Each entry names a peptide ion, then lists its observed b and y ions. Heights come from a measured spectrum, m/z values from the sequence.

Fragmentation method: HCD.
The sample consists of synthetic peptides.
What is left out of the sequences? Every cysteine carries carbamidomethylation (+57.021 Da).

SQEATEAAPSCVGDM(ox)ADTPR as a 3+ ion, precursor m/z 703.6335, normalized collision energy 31
175.119,446 = y1;
216.098,408 = b2;
345.140,418 = b3;
353.663,15 = y6++;
373.219,581 = y3;
416.178,337 = b4;
439.687,42 = y8++;
488.246,224 = y4;
489.221,78 = y9++;
646.268,88 = b6;
661.279,25 = y12++;
706.319,163 = y6;
717.305,84 = b7;
788.342,368 = b8;
821.346,115 = y7;
878.367,1000 = y8;
977.436,239 = y9;
1011.431,20 = y19++

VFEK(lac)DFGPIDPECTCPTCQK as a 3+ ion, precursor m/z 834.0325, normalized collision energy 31
147.113,857 = y1;
247.144,378 = b2;
275.171,277 = y2;
448.213,175 = b7++;
527.709,50 = y8++;
610.795,137 = b10++;
633.302,209 = y5;
691.330,693 = b5;
754.813,32 = y12++;
803.858,131 = b13++;
838.398,572 = b6;
854.382,393 = b14++;
895.420,1000 = b7;
992.472,261 = b8;
1033.448,41 = b17++;
1062.955,44 = y17++;
1105.556,107 = b9;
1183.454,51 = y9;
1201.011,39 = y19++;
1220.583,180 = b10;
1280.507,16 = y10

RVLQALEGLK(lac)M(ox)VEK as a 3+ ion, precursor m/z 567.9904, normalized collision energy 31
147.113,87 = y1;
249.163,65 = b4++;
256.177,23 = b2;
276.155,45 = y2;
284.682,51 = b5++;
341.224,5 = b6++;
361.691,17 = y5++;
369.261,22 = b3;
375.224,29 = y3;
418.233,22 = y6++;
434.256,2 = b8++;
446.744,15 = y7++;
490.798,7 = b9++;
497.319,78 = b4;
522.259,47 = y4;
568.357,1000 = b5;
590.856,2 = b10++;
603.326,10 = y10++;
667.355,4 = y11++;
681.441,79 = b6;
722.375,74 = y5;
773.431,23 = y13++;
810.483,28 = b7;
867.505,40 = b8;
892.481,79 = y7;
980.589,9 = b9;
1021.523,61 = y8;
1134.608,5 = y9;
1180.705,4 = b10;
1205.645,1 = y10;
1327.740,6 = b11

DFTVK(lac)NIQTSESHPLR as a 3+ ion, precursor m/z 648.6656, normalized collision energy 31
175.119,321 = y1;
261.661,19 = y4++;
263.103,684 = b2;
288.203,53 = y2;
305.177,94 = y5++;
364.150,413 = b3;
369.698,24 = y6++;
385.256,775 = y3;
389.193,45 = b6++;
413.214,104 = y7++;
445.735,24 = b7++;
463.219,69 = b4;
463.738,156 = y8++;
509.764,13 = b8++;
522.315,224 = y4;
527.767,139 = y9++;
584.309,200 = y10++;
609.347,204 = y5;
641.331,381 = y11++;
663.335,21 = b5;
738.389,187 = y6;
741.389,1000 = y12++;
777.378,5 = b6;
790.923,225 = y13++;
825.421,422 = y7;
841.447,239 = y14++;
885.439,9 = b15++;
890.462,78 = b7;
926.469,563 = y8;
1054.528,637 = y9;
1167.612,228 = y10;
1281.655,229 = y11;
1481.771,9 = y12

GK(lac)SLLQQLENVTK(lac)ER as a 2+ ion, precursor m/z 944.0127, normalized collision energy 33
175.119,731 = y1;
258.145,590 = b2;
304.162,182 = y2;
345.177,513 = b3;
458.261,178 = b4;
504.278,211 = y3;
571.345,62 = b5;
605.325,471 = y4;
704.394,116 = y5;
818.437,409 = y6;
947.479,656 = y7;
1060.563,738 = y8;
1188.622,848 = y9;
1316.680,1000 = y10;
1429.765,630 = y11;
1542.849,84 = y12;
1629.881,152 = y13

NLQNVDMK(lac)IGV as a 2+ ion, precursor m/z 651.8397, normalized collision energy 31
118.086,396 = y1;
175.108,1000 = y2;
228.134,324 = b2;
288.192,397 = y3;
310.178,2 = y5++;
356.193,387 = b3;
470.236,294 = b4;
488.308,131 = y4;
508.247,89 = b8++;
538.276,89 = y9++;
564.790,30 = b9++;
569.304,677 = b5;
684.331,294 = b6;
734.375,19 = y6;
815.372,408 = b7;
947.487,10 = y8;
1015.488,251 = b8;
1128.572,22 = b9

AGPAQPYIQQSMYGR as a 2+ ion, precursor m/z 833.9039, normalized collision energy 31
129.066,14 = b2;
175.119,280 = y1;
226.119,367 = b3;
232.140,54 = y2;
297.156,492 = b4;
395.204,88 = y3;
425.214,121 = b5;
573.274,94 = y9++;
613.276,105 = y5;
621.800,25 = y10++;
741.335,60 = y6;
769.875,6 = y13++;
869.393,180 = y7;
982.477,36 = y8;
1145.541,44 = y9;
1242.594,1000 = y10;
1370.652,81 = y11;
1441.689,2 = y12

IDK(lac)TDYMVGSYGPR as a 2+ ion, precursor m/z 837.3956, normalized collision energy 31
175.119,130 = y1;
229.118,144 = b2;
272.172,91 = y2;
329.193,248 = y3;
368.193,12 = y7++;
429.234,572 = b3;
492.257,141 = y4;
530.282,62 = b4;
579.289,152 = y5;
636.310,1000 = y6;
645.309,54 = b5;
723.340,45 = y12++;
735.378,605 = y7;
750.340,13 = b13++;
780.854,13 = y13++;
808.372,20 = b6;
866.419,617 = y8;
939.413,20 = b7;
1029.482,713 = y9;
1038.481,19 = b8;
1144.509,718 = y10;
1245.557,775 = y11;
1445.673,105 = y12;
1560.700,83 = y13

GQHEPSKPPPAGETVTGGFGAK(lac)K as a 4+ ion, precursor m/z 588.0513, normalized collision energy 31
147.113,287 = y1;
186.087,79 = b2;
209.637,6 = y3++;
238.147,33 = y4++;
311.682,141 = y5++;
320.163,14 = b9+++;
323.146,328 = b3;
340.192,83 = y6++;
347.229,429 = y2;
352.514,15 = b10+++;
368.703,58 = y7++;
382.688,31 = b7++;
418.266,131 = y3;
419.227,348 = y8++;
438.214,42 = b13+++;
452.189,780 = b4;
471.897,103 = b14+++;
475.287,1000 = y4;
479.741,27 = b9++;
528.267,62 = b10++;
538.602,51 = b16+++;
563.786,189 = b11++;
576.616,20 = b18+++;
583.806,74 = y11++;
592.296,240 = b12++;
622.356,196 = y5;
636.274,22 = b6;
656.818,548 = b13++;
676.353,132 = y20+++;
679.377,386 = y6;
696.362,11 = y14++;
707.341,692 = b14++;
736.399,558 = y7;
756.876,240 = b15++;
764.369,243 = b7;
793.415,22 = y16++;
807.400,52 = b16++;
837.446,767 = y8;
864.421,140 = b18++;
936.515,41 = y9;
958.474,20 = b9;
1037.563,13 = y10;
1413.676,16 = b14;
1512.744,20 = b15